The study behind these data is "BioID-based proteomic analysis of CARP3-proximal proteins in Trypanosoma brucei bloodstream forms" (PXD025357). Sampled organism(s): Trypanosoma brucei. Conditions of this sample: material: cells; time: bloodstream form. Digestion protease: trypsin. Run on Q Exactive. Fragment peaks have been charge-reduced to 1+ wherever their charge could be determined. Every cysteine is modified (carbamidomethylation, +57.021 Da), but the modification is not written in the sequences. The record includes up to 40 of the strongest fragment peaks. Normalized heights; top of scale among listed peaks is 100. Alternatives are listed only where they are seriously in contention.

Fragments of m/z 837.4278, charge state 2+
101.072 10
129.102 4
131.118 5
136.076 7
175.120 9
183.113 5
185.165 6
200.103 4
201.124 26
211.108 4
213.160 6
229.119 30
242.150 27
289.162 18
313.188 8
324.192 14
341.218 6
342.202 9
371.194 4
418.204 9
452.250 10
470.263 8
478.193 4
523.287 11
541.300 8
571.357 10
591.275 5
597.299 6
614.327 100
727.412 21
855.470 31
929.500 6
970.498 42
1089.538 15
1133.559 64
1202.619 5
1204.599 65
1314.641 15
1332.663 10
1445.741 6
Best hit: EVLQAYDQLPVENR - high
PTMs: none; Molecular formula: C73H116N20O25; Monoisotopic mass: 1672.8420 Da; Mass error: -0.6 ppm; Protein's organism: Trypanosoma brucei; Precursor neutral mass: 1672.841 Da; Order taken from the database: E1-V2, P10-V11
What each peak is: 101.072 -> Q immonium; 136.076 -> Y immonium; 175.120 -> y1; 185.165 -> int VL-28; 200.103 -> int QA; 201.124 -> a2; 211.108 -> b2-18; 213.160 -> int VL; 229.119 -> b2; 242.150 -> int LQ; 289.162 -> y2; 313.188 -> int LQA; 324.192 -> b3-18; 341.218 -> int VLQ; 342.202 -> b3; 418.204 -> y3; 452.250 -> b4-18; 470.263 -> b4; 478.193 -> int QAYD; 523.287 -> b5-18; 541.300 -> b5; 597.299 -> y5-17; 614.327 -> y5; 727.412 -> y6; 855.470 -> y7; 970.498 -> y8; 1133.559 -> y9; 1204.599 -> y10; 1314.641 -> y11-18; 1332.663 -> y11; 1445.741 -> y12